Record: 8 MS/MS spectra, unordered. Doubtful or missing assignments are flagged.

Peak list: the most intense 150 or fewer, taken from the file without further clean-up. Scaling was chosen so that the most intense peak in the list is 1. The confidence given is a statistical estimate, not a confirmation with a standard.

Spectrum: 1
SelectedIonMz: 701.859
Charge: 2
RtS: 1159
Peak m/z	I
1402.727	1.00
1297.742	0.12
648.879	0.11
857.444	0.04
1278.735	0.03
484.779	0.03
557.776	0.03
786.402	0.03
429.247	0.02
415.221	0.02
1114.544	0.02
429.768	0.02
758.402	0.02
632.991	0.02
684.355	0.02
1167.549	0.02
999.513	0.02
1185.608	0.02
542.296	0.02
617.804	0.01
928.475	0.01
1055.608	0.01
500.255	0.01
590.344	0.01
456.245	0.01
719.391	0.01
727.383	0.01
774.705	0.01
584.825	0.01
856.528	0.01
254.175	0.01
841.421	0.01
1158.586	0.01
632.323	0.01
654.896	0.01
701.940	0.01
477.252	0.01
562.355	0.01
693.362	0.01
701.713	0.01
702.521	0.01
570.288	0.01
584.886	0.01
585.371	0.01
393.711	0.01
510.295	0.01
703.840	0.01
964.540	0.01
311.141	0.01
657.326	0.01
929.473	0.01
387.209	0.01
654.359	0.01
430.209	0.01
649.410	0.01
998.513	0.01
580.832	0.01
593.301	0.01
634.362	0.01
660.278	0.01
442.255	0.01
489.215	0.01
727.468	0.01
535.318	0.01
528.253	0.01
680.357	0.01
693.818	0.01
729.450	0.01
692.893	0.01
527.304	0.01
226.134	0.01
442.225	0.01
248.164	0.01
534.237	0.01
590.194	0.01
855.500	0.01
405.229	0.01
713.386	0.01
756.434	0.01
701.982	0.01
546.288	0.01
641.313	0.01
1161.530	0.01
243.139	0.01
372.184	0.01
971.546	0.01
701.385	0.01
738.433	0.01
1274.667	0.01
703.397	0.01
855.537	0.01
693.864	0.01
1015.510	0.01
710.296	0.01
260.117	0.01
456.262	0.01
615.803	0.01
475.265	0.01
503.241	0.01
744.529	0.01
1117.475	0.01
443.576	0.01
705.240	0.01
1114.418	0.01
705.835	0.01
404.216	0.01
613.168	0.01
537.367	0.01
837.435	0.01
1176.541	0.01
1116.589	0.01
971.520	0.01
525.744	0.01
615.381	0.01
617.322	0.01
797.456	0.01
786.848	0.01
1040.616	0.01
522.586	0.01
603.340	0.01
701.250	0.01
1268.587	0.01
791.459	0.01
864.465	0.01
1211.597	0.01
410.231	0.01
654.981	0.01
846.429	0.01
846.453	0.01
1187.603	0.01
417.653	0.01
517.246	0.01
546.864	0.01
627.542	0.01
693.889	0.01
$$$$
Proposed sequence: LRGEAMQAAADAAK [high, 90%]
Modifications: none
Monoisotopic mass: 1401.7034 Da
Residues whose order the peaks leave open: L1-E4, M6-Q7, A13-K14
Fragment ions:
| m/z | ion |
|---|---|
| 393.711 | b7(2+) |
| 404.216 | y4 |
| 430.209 | y9-NH3(2+) |
| 456.262 | b4 |
| 475.265 | y5 |
| 500.255 | b10(2+) |
| 527.304 | b5 |
| 546.288 | y6 |
| 557.776 | b11(2+) |
| 593.301 | b12(2+) |
| 617.322 | y7 |
| 641.313 | b6-NH3 |
| 693.362 | precursor-NH3(2+) |
| 693.864 | precursor-NH3(2+) isotope |
| 727.383 | y8-H2O |
| 758.402 | a7 |
| 786.402 | b7 |
| 857.444 | b8 |
| 928.475 | b9 |
| 929.473 | b9 isotope |
| 971.520 | a10 |
| 999.513 | b10 |
| 1114.544 | b11 |
| 1402.727 | precursor |

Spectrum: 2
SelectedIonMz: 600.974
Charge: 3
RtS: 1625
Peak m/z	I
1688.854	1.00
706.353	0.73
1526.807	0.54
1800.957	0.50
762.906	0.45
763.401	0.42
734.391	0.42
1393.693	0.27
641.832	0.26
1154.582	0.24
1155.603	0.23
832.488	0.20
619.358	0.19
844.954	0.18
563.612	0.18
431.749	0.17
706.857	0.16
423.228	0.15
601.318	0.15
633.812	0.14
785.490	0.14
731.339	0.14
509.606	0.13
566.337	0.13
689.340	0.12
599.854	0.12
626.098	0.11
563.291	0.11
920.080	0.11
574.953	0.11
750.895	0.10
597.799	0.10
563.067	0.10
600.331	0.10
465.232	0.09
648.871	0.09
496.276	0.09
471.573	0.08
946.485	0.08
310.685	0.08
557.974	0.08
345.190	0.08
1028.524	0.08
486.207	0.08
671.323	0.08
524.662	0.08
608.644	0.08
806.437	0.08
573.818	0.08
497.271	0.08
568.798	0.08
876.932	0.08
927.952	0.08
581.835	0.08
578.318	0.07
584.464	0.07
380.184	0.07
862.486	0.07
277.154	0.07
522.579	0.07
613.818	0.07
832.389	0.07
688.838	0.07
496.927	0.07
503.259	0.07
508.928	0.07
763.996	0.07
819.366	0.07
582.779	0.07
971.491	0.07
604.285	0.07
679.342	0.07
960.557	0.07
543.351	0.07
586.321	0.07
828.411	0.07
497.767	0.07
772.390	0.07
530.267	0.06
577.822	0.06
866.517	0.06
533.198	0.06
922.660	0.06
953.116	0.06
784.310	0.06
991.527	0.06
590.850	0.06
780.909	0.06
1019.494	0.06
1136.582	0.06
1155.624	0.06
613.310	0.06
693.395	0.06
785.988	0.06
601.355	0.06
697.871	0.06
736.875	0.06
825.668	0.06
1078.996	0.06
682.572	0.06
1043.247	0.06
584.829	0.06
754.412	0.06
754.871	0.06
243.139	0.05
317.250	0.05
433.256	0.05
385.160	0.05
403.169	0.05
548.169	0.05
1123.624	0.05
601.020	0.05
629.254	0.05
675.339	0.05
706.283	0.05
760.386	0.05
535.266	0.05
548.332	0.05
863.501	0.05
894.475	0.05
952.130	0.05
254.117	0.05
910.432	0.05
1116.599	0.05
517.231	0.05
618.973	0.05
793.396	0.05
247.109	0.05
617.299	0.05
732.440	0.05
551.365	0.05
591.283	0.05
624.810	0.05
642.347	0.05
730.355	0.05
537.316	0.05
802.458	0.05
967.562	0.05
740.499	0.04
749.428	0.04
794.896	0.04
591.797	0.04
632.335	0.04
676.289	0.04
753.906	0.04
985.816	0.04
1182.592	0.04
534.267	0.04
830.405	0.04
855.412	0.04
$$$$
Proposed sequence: LYIEQYEKDASKTGR [very high, 99%]
Modifications: none
Monoisotopic mass: 1799.9054 Da
Residues whose order the peaks leave open: S11-R15
Fragment ions:
| m/z | ion |
|---|---|
| 277.154 | b2 |
| 423.228 | y8-NH3(2+) |
| 431.749 | y8(2+) |
| 496.276 | y9(2+) |
| 548.332 | y5 |
| 563.291 | y14(3+) |
| 568.798 | y10-H2O(2+) |
| 582.779 | b9-H2O(2+) |
| 591.797 | b9(2+) |
| 619.358 | y6 |
| 641.832 | y11(2+) |
| 706.353 | y12(2+) |
| 706.857 | y12(2+) isotope |
| 734.391 | y7 |
| 762.906 | y13(2+) |
| 793.396 | b6-NH3 |
| 862.486 | y8 |
| 991.527 | y9 |
| 1136.582 | y10-H2O |
| 1154.582 | y10 |
| 1182.592 | b9 |
| 1393.693 | y12-H2O |

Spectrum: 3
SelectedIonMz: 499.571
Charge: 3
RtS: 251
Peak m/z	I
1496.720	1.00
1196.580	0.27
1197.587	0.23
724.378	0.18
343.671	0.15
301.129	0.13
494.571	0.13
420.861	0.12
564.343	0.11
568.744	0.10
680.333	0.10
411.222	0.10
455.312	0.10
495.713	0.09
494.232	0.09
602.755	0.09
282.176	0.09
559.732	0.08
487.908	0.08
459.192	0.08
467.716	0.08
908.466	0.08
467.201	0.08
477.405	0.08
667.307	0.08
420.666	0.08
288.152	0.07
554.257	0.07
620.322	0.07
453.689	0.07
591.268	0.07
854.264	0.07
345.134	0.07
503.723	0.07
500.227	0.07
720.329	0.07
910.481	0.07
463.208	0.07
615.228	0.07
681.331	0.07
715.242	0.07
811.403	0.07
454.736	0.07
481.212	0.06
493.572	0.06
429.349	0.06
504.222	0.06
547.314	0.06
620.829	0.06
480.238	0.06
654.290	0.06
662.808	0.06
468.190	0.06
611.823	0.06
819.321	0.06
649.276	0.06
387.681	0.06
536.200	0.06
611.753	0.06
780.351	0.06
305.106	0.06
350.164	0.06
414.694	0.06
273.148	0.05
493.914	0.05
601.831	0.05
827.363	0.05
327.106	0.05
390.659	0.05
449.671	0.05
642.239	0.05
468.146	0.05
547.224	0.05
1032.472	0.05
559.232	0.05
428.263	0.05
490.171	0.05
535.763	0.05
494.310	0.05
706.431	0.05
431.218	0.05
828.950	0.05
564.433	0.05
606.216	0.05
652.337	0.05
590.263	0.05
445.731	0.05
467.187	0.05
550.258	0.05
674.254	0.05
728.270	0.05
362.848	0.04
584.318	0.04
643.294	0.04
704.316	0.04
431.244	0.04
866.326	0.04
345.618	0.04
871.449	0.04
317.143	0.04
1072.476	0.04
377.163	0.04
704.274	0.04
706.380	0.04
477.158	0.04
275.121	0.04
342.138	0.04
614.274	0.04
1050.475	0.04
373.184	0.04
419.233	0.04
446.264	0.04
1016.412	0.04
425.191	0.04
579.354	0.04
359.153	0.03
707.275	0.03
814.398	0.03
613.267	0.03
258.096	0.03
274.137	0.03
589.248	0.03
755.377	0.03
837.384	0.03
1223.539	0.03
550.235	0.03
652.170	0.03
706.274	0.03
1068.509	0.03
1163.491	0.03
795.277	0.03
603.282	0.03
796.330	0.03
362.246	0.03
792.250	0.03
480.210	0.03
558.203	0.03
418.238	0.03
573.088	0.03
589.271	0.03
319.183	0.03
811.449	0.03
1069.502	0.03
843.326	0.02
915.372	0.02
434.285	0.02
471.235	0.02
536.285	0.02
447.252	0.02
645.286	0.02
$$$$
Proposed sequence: HYKC(+57.02)PSC(+57.02)TTSKK [very high, 99%]
Modifications: carbamidomethylation on C4 and carbamidomethylation on C7
Monoisotopic mass: 1495.6912 Da
Residues whose order the peaks leave open: none
Fragment ions:
| m/z | ion |
|---|---|
| 301.129 | b2 |
| 362.246 | y3 |
| 411.222 | b3-H2O |
| 445.731 | y8-H2O(2+) |
| 446.264 | y4-NH3 |
| 454.736 | y8(2+) |
| 467.187 | b7(2+) |
| 493.572 | precursor-H2O(3+) |
| 547.314 | y5-NH3 |
| 559.232 | b9-H2O(2+) |
| 559.732 | b9-NH3(2+) |
| 564.343 | y5 |
| 589.271 | b4 |
| 602.755 | b10-H2O(2+) |
| 611.753 | b10(2+) |
| 680.333 | y11(2+) |
| 724.378 | y6 |
| 811.403 | y7 |
| 908.466 | y8 |
| 915.372 | b7-H2O |
| 1016.412 | b8-H2O |
| 1050.475 | y9-H2O |
| 1068.509 | y9 |
| 1196.580 | y10 |
| 1197.587 | y10 isotope |
| 1496.720 | precursor |

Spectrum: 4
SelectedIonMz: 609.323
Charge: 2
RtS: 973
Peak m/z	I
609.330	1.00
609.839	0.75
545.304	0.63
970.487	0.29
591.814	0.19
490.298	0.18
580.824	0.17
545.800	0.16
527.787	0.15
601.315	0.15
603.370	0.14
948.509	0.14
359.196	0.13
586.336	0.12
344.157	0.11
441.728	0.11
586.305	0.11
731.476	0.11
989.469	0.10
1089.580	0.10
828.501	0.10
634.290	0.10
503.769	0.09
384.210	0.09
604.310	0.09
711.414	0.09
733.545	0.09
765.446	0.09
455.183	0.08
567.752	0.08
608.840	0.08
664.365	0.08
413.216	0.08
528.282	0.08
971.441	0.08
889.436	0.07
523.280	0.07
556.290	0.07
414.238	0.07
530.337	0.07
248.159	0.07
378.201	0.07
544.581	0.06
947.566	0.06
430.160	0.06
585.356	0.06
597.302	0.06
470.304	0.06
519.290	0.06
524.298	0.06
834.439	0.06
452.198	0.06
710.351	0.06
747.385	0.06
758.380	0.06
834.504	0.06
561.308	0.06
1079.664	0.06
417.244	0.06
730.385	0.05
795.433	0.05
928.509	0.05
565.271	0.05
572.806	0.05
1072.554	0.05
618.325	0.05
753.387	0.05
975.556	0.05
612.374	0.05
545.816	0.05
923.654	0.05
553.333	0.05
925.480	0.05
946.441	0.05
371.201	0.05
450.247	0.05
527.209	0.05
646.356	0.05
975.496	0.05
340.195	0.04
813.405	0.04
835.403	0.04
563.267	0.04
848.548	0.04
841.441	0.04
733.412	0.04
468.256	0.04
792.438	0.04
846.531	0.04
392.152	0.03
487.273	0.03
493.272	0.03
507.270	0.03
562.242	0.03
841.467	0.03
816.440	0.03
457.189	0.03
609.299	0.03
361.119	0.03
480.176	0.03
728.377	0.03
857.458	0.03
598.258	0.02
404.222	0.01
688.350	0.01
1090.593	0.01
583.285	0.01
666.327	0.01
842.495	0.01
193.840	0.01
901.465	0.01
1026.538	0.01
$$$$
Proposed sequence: GANEDKLIETK [high, 95%]
Modifications: none
Monoisotopic mass: 1216.6299 Da
Residues whose order the peaks leave open: G1-A2, E4-D5, T10-K11
Fragment ions:
| m/z | ion |
|---|---|
| 248.159 | y2 |
| 359.196 | y3-H2O |
| 430.160 | internal-ANED |
| 545.304 | y9(2+) |
| 545.800 | y9(2+) isotope |
| 585.356 | y5-H2O |
| 586.336 | y5-NH3 |
| 598.258 | b6-NH3 |
| 603.370 | y5 |
| 710.351 | b7-H2O |
| 731.476 | y6 |
| 841.441 | b8 |
| 970.487 | b9 |
| 975.556 | y8 |
| 1072.554 | y9-NH3 |
| 1089.580 | y9 |
| 1090.593 | y9 isotope |

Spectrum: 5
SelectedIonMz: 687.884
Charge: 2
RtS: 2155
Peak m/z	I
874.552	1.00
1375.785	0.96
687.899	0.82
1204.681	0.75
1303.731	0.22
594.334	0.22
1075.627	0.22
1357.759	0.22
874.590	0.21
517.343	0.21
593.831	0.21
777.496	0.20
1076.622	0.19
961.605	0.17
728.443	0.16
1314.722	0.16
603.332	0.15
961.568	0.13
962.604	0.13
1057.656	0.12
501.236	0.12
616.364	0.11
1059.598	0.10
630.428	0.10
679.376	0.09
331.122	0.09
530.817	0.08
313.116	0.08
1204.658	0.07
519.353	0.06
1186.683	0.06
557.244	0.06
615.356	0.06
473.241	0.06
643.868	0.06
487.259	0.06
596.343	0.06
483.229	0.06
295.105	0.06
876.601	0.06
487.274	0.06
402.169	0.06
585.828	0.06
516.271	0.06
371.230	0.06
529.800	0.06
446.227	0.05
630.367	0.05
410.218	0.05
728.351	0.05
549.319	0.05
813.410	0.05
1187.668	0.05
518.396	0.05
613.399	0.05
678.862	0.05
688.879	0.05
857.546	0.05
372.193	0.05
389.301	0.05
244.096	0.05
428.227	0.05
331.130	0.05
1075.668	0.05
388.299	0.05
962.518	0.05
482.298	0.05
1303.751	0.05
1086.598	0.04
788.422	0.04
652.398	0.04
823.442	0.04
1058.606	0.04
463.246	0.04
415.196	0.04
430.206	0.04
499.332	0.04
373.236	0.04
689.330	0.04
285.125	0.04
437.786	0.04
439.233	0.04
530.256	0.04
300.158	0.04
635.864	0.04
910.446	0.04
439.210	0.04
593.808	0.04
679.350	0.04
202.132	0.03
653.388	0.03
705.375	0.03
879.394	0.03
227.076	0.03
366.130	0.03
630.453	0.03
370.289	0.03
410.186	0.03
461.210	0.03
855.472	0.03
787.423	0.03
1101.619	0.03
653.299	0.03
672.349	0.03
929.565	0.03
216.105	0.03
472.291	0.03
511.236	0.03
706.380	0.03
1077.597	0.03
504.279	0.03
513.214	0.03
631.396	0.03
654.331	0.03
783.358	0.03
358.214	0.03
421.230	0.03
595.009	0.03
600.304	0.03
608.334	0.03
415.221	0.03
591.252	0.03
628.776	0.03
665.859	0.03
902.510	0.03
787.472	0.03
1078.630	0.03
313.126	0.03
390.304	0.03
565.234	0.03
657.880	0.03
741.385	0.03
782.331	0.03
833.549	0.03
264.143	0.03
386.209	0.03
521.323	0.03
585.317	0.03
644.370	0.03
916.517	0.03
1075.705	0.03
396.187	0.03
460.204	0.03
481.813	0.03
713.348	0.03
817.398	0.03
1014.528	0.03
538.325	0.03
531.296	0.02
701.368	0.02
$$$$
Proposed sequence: AVENSPFLEKLK [very high, 99%]
Modifications: none
Monoisotopic mass: 1373.7555 Da
Residues whose order the peaks leave open: K10-K12
Fragment ions:
| m/z | ion |
|---|---|
| 300.158 | b3 |
| 313.116 | internal-ENS-H2O |
| 331.130 | internal-ENS |
| 358.214 | internal-PFL |
| 370.289 | y3-H2O |
| 388.299 | y3 |
| 396.187 | b4-H2O |
| 437.786 | y7(2+) |
| 472.291 | y8-H2O(2+) |
| 473.241 | a5 |
| 483.229 | b5-H2O |
| 487.259 | internal-PFLE |
| 499.332 | y4-H2O |
| 501.236 | b5 |
| 517.343 | y4 |
| 529.800 | y9-NH3(2+) |
| 538.325 | y9(2+) |
| 593.831 | y10-H2O(2+) |
| 594.334 | y10-NH3(2+) |
| 613.399 | y5-NH3 |
| 615.356 | internal-PFLEK |
| 630.428 | y5 |
| 643.868 | y11-NH3(2+) |
| 644.370 | y11-NH3(2+) isotope |
| 679.376 | precursor-NH3(2+) |
| 728.443 | internal-PFLEKL |
| 777.496 | y6 |
| 874.552 | y7 |
| 961.568 | y8 |
| 1058.606 | y9-NH3 |
| 1075.627 | y9 |
| 1076.622 | y9 isotope |
| 1186.683 | y10-H2O |
| 1187.668 | y10-NH3 |
| 1204.658 | y10 |
| 1303.731 | y11 |

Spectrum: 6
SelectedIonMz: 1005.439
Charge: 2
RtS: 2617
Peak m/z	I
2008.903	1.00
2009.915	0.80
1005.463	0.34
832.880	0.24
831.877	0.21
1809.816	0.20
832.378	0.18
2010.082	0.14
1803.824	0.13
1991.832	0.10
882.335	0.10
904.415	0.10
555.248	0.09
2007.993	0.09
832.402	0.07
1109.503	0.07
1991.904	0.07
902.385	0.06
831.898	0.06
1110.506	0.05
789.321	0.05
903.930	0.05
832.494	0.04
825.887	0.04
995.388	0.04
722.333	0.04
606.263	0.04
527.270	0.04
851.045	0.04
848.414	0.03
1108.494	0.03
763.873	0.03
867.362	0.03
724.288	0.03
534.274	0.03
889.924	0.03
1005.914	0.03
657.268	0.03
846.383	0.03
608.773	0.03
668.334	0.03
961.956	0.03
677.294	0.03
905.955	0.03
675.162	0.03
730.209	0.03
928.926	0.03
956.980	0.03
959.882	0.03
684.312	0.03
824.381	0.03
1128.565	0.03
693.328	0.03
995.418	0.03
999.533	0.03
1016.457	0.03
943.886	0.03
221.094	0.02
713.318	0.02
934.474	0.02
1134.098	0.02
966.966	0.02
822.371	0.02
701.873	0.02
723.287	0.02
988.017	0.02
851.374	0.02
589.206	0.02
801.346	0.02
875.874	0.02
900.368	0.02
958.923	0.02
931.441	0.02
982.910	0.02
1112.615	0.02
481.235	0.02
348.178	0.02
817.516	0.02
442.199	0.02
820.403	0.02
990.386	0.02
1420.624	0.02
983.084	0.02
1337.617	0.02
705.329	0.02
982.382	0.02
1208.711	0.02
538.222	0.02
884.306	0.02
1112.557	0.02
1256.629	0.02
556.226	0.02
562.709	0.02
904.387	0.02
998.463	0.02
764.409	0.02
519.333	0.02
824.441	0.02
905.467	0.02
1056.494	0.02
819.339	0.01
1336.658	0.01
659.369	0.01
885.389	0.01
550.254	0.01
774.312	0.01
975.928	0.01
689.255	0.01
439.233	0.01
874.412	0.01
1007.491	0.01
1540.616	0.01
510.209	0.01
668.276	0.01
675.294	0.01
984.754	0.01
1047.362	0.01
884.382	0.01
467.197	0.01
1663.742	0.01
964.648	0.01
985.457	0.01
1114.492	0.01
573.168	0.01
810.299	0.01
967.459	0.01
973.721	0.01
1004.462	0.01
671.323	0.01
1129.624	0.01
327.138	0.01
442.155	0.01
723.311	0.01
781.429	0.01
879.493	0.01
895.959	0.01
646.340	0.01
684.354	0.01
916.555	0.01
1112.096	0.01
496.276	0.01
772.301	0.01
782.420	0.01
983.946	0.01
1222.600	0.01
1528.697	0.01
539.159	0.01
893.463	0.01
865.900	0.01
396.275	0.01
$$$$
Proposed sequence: EAFPDNDIILC(+57.02)DGTC(+57.02)NR [high, 90%]
Modifications: carbamidomethylation on C11 and carbamidomethylation on C15
Monoisotopic mass: 2008.8619 Da
Residues whose order the peaks leave open: E1-A2, P4-D7, C11-G13, T14-R17
Fragment ions:
| m/z | ion |
|---|---|
| 550.254 | y4 |
| 657.268 | b6-NH3 |
| 772.301 | b7-NH3 |
| 789.321 | b7 |
| 831.877 | y14(2+) |
| 832.378 | y14(2+) isotope |
| 832.880 | y14(2+) 2nd isotope |
| 874.412 | a8 |
| 882.335 | y7 |
| 884.382 | b8-H2O |
| 885.389 | b8-NH3 |
| 902.385 | b8 |
| 995.418 | y8 |
| 998.463 | b9-NH3 |
| 1108.494 | y9 |
| 1128.565 | b10 |
| 1809.816 | y15 |

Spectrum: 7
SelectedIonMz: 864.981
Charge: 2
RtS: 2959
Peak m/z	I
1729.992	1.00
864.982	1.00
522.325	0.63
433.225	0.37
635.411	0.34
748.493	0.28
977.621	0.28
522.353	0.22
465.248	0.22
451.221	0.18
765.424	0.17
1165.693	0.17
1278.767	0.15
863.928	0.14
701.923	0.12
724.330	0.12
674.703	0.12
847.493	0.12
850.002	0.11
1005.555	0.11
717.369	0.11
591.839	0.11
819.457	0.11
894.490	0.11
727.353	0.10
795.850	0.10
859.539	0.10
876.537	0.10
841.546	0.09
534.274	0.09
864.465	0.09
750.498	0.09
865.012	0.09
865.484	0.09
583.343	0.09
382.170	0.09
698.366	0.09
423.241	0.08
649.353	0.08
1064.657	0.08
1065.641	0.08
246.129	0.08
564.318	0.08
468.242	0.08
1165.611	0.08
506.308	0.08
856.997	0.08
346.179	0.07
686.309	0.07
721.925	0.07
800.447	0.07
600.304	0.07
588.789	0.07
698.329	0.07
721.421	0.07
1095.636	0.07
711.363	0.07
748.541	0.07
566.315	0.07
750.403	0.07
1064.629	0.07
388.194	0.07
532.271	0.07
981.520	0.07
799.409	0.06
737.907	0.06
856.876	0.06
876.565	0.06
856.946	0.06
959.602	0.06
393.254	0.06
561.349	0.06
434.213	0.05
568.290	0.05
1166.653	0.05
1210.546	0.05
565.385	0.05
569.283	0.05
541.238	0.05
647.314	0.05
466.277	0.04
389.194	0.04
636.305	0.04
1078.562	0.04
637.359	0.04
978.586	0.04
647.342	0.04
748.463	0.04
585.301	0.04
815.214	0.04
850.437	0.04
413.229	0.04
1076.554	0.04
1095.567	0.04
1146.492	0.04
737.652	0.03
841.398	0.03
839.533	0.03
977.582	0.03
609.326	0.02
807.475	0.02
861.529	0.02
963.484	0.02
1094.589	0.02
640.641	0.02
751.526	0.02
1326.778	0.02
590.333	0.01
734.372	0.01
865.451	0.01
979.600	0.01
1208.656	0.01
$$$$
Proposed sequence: SISYITSTQLLPLHR [very high, 99%]
Modifications: none
Monoisotopic mass: 1727.9570 Da
Residues whose order the peaks leave open: S1-S3, P12-R15
Fragment ions:
| m/z | ion |
|---|---|
| 451.221 | b4 |
| 522.325 | y4 |
| 564.318 | b5 |
| 583.343 | y10(2+) |
| 635.411 | y5 |
| 647.342 | b6-H2O |
| 721.421 | y12(2+) |
| 721.925 | y12(2+) isotope |
| 734.372 | b7-H2O |
| 748.493 | y6 |
| 859.539 | y7-NH3 |
| 876.537 | y7 |
| 959.602 | y8-H2O |
| 963.484 | b9-H2O |
| 977.582 | y8 |
| 1064.629 | y9 |
| 1065.641 | y9 isotope |
| 1076.554 | b10-H2O |
| 1094.589 | b10 |
| 1165.693 | y10 |
| 1278.767 | y11 |

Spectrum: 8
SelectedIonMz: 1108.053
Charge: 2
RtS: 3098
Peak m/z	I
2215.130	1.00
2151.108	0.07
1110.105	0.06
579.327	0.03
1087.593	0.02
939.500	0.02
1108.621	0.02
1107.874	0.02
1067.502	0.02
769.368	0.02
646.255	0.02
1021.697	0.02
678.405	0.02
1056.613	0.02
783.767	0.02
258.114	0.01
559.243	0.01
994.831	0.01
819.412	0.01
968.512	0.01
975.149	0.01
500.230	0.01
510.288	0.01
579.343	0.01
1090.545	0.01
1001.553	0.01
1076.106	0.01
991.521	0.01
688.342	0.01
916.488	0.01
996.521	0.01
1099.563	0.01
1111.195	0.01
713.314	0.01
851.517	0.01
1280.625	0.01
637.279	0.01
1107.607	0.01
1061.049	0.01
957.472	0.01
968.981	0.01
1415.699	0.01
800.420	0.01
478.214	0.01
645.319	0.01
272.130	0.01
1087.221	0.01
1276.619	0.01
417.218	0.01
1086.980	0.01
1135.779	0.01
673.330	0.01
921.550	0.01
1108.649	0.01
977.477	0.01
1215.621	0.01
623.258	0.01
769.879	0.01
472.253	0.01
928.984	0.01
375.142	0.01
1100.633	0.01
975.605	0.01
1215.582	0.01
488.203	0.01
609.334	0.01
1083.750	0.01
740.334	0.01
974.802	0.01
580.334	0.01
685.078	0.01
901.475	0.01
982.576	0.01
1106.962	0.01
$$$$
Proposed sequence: ATEEQLKTVM(+15.99)ENFVAFVDK [low, 60%]; or another sequence or form [low, 40%]
Fragment ions:
| m/z | ion |
|---|---|
| 559.243 | b5 |
| 769.368 | b13(2+) |
| 800.420 | b7 |
| 901.475 | b8 |
| 939.500 | y8 |
| 957.472 | y16(2+) |
| 968.981 | b17-NH3(2+) |
| 977.477 | b17(2+) |
| 1215.582 | y10 |
| 1276.619 | b11 |
| 1415.699 | y12 |

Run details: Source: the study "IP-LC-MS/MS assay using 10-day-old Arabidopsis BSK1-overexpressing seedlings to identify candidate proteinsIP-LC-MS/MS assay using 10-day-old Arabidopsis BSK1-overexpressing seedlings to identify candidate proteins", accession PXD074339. Species: Arabidopsis thaliana. Sample details: material: seedlings; time: 10 days; extract: anti-GFP immunoprecipitation. Protein digestion was performed with trypsin. Instrument: timsTOF Pro (fragmentation by CID).